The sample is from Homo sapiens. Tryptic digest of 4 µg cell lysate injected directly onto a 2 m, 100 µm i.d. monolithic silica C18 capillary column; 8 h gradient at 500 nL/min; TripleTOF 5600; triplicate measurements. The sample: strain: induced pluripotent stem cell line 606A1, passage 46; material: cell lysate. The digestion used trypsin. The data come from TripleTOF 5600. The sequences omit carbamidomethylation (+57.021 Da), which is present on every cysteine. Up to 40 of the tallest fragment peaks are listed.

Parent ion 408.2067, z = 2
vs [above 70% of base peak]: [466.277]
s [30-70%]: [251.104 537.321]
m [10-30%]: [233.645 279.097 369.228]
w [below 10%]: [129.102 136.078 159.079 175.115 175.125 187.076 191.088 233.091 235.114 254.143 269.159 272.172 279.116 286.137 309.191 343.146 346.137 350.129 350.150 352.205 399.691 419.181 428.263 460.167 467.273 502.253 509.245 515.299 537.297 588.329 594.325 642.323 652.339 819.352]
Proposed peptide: DYAPPPR
Estimated probability: 95%
Modifications: none; Elemental formula: C37H54N10O11; Error: +1.8 ppm; Intensity explained: 74%; Bonds covered: 4 of 6; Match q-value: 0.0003
Marked peaks: 136.078 [Imm-Y], 233.645 [y4 2+], 251.104 [a2], 269.159 [y5 2+], 272.172 [y2], 279.097 [b2], 350.129 [b3], 369.228 [y3], 399.691 [p-NH3 2+], 466.277 [y4], 537.321 [y5]